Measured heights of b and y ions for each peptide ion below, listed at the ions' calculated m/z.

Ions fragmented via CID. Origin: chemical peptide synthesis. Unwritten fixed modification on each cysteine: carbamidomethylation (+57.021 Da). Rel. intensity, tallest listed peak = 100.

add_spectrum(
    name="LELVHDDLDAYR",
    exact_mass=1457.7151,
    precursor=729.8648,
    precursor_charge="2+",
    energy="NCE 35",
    ions=[(1004.443, 100, "y8"), (502.725, 58, "y8++"), (867.384, 51, "y7"), (608.801, 36, "y10++"), (409.219, 24, "y3"), (1050.510, 20, "b9"), (707.372, 19, "b6"), (752.357, 19, "y6"), (637.330, 17, "y5"), (243.134, 15, "b2"), (356.218, 15, "b3"), (1103.512, 15, "y9"), (552.259, 14, "y9++"), (592.345, 14, "b5"), (673.323, 11, "y11++"), (822.399, 9, "b7"), (524.246, 7, "y4"), (455.286, 5, "b4"), (1216.596, 5, "y10"), (1284.611, 5, "b11"), (642.809, 4, "b11++"), (935.483, 4, "b8"), (338.182, 3, "y2"), (525.759, 3, "b9++"), (1121.547, 3, "b10"), (468.245, 2, "b8++"), (561.277, 2, "b10++")]
)

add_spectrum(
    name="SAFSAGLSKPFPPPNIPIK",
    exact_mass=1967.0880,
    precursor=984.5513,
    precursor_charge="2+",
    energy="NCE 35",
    ions=[(1119.656, 100, "y10"), (875.535, 55, "y8"), (941.035, 32, "y18++"), (1611.853, 31, "b16"), (1334.783, 30, "y12"), (1093.568, 21, "b11"), (1247.751, 20, "y11"), (911.499, 13, "b18++"), (831.983, 11, "y16++"), (905.517, 11, "y17++"), (778.482, 10, "y7"), (849.446, 10, "b9"), (946.499, 10, "b10"), (1504.889, 10, "y14"), (357.250, 9, "y3"), (634.320, 8, "b7"), (721.352, 7, "b8"), (724.437, 7, "y13++"), (752.948, 7, "y14++"), (806.430, 7, "b16++"), (1447.867, 6, "y13"), (681.429, 5, "y6"), (788.466, 5, "y15++"), (1190.620, 5, "b12"), (521.235, 3, "b6"), (1022.603, 3, "y9"), (1498.769, 3, "b15"), (425.227, 2, "b9++"), (464.214, 2, "b5"), (470.334, 2, "y4"), (560.332, 2, "y10++"), (595.814, 2, "b12++"), (624.379, 2, "y11++"), (644.340, 2, "b13++"), (854.956, 2, "b17++"), (1287.673, 2, "b13"), (1575.926, 2, "y15"), (692.867, 1, "b14++"), (749.888, 1, "b15++"), (1821.990, 1, "b18")]
)

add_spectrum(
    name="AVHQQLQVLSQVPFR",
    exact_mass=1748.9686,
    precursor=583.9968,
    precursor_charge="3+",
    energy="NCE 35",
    ions=[(666.375, 100, "b12++"), (419.240, 70, "y3"), (733.399, 61, "y6"), (509.296, 51, "b9++"), (452.754, 49, "b8++"), (616.841, 48, "b11++"), (552.812, 39, "b10++"), (518.309, 38, "y4"), (646.367, 26, "y5"), (904.500, 21, "b8"), (423.745, 15, "y7++"), (846.483, 15, "y7"), (657.880, 14, "y11++"), (805.432, 12, "b7"), (403.219, 10, "b7++"), (367.203, 8, "y6++"), (473.279, 8, "y8++"), (788.436, 8, "b14++"), (839.973, 8, "y14++"), (945.552, 8, "y8"), (564.289, 5, "b5"), (677.373, 5, "b6"), (1017.584, 5, "b9"), (322.187, 4, "y2"), (323.687, 4, "y5++"), (339.190, 4, "b6++"), (714.902, 4, "b13++"), (259.658, 2, "y4++"), (436.230, 2, "b4"), (593.851, 2, "y10++"), (1104.616, 2, "b10"), (308.172, 1, "b3"), (537.309, 1, "y9++"), (721.909, 1, "y12++")]
)

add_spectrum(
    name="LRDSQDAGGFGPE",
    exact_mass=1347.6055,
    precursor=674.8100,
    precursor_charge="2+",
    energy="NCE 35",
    ions=[(1047.485, 100, "b10"), (1104.507, 64, "b11"), (786.374, 52, "b7"), (302.135, 50, "y3"), (245.113, 41, "y2"), (563.246, 40, "y6"), (600.310, 32, "b5"), (900.417, 31, "b9"), (601.283, 25, "b12++"), (843.396, 25, "b8"), (715.337, 21, "b6"), (634.283, 20, "y7"), (449.203, 15, "y4"), (749.310, 14, "y8"), (506.225, 12, "y5"), (618.268, 12, "y12++"), (1079.428, 6, "y11"), (552.757, 5, "b11++"), (270.192, 4, "b2"), (385.219, 4, "b3"), (472.251, 4, "b4"), (524.246, 4, "b10++"), (877.369, 3, "y9"), (964.401, 3, "y10"), (358.172, 2, "b6++")]
)

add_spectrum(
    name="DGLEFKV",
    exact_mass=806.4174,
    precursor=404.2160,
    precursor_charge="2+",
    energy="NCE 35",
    ions=[(522.292, 100, "y4"), (690.346, 62, "b6"), (393.250, 56, "y3"), (286.140, 54, "b3"), (345.676, 43, "b6++"), (415.182, 23, "b4"), (562.251, 21, "b5"), (318.192, 17, "y5++"), (246.181, 11, "y2"), (635.376, 11, "y5"), (118.086, 9, "y1"), (346.703, 9, "y6++"), (173.056, 6, "b2"), (692.398, 2, "y6")]
)

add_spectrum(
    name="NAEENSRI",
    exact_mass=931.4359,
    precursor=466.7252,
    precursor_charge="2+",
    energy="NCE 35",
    ions=[(747.363, 100, "y6"), (401.178, 76, "b7++"), (618.321, 69, "y5"), (801.349, 57, "b7"), (186.087, 46, "b2"), (489.278, 33, "y4"), (409.704, 30, "y7++"), (315.130, 28, "b3"), (444.173, 27, "b4"), (375.235, 22, "y3"), (288.203, 9, "y2"), (374.185, 7, "y6++"), (558.215, 3, "b5"), (645.247, 3, "b6"), (818.400, 1, "y7")]
)

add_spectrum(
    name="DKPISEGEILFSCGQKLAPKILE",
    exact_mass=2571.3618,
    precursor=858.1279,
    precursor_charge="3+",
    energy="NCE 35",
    ions=[(1165.127, 100, "y21++"), (1060.059, 21, "y19++"), (987.504, 16, "b18++"), (952.021, 14, "y17++"), (599.376, 10, "y5"), (1156.620, 10, "b21++"), (1016.543, 6, "y18++"), (670.413, 5, "y6"), (1116.601, 5, "y20++"), (672.371, 4, "y12++"), (802.447, 4, "y14++"), (969.489, 4, "b9"), (745.905, 3, "y13++"), (783.497, 3, "y7"), (831.396, 3, "b15++"), (1036.030, 3, "b19++"), (1082.573, 3, "b10"), (1100.078, 3, "b20++"), (727.362, 2, "b7"), (767.366, 2, "b14++"), (911.592, 2, "y8"), (923.511, 2, "y16++"), (1229.641, 2, "b11"), (1343.735, 2, "y12"), (454.266, 1, "b4"), (895.443, 1, "b16++"), (1213.162, 1, "b22++")]
)

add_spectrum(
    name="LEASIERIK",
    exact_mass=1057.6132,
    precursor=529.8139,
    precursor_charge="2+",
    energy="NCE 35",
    ions=[(408.751, 100, "y7++"), (816.494, 88, "y7"), (745.457, 45, "y6"), (473.272, 44, "y8++"), (243.134, 34, "b2"), (545.341, 26, "y4"), (658.425, 26, "y5"), (416.298, 24, "y3"), (912.515, 20, "b8"), (799.431, 16, "b7"), (514.287, 14, "b5"), (314.171, 11, "b3"), (373.232, 11, "y6++"), (401.203, 9, "b4"), (945.536, 7, "y8"), (329.716, 6, "y5++"), (400.219, 6, "b7++"), (643.330, 6, "b6"), (260.197, 4, "y2"), (456.761, 4, "b8++"), (273.174, 2, "y4++")]
)

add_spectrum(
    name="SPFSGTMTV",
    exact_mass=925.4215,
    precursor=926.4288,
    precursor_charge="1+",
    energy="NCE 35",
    ions=[(809.350, 100, "b8"), (708.302, 42, "b7"), (577.262, 34, "b6"), (742.344, 17, "y7"), (595.276, 16, "y6"), (508.244, 9, "y5"), (332.160, 6, "b3"), (419.193, 6, "b4"), (476.214, 4, "b5"), (839.397, 4, "y8"), (350.174, 3, "y3")]
)

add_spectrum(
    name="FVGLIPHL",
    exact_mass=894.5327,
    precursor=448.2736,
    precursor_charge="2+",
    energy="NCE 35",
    ions=[(649.403, 100, "y6"), (247.144, 37, "b2"), (479.298, 13, "y4"), (366.214, 11, "y3"), (417.250, 8, "b4"), (530.334, 5, "b5"), (304.166, 3, "b3"), (382.726, 3, "b7++"), (592.382, 3, "y5"), (748.472, 2, "y7"), (269.161, 1, "y2")]
)

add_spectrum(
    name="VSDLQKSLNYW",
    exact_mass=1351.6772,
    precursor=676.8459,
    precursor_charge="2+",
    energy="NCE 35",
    ions=[(574.801, 100, "b10++"), (985.531, 94, "b9"), (1148.595, 93, "b10"), (368.160, 63, "y2"), (543.277, 61, "b5"), (810.414, 58, "y6"), (871.488, 57, "b8"), (938.473, 39, "y7"), (482.203, 26, "y3"), (205.097, 24, "y1"), (302.135, 22, "b3"), (415.219, 20, "b4"), (1166.584, 18, "y9"), (526.282, 16, "y8++"), (1051.557, 12, "y8"), (758.404, 11, "b7"), (595.287, 10, "y4"), (627.312, 8, "y10++"), (493.269, 7, "b9++"), (583.796, 4, "y9++"), (436.248, 2, "b8++"), (1253.616, 2, "y10"), (379.706, 1, "b7++")]
)

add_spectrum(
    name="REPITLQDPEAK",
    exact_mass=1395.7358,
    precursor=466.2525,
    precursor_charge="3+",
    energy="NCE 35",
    ions=[(687.331, 100, "y6"), (347.193, 98, "y3"), (559.272, 65, "y5"), (597.336, 52, "b5"), (355.713, 51, "b6++"), (419.743, 43, "b7++"), (400.711, 38, "y7++"), (496.288, 32, "b4"), (444.245, 25, "y4"), (344.169, 23, "y6++"), (451.235, 23, "y8++"), (625.822, 18, "b11++"), (299.171, 16, "b5++"), (710.420, 15, "b6"), (477.256, 10, "b8++"), (800.415, 10, "y7"), (590.304, 8, "b10++"), (218.150, 4, "y2"), (286.151, 3, "b2"), (901.463, 3, "y8"), (222.626, 2, "y4++"), (383.204, 2, "b3"), (147.113, 1, "y1"), (248.648, 1, "b4++"), (280.140, 1, "y5++")]
)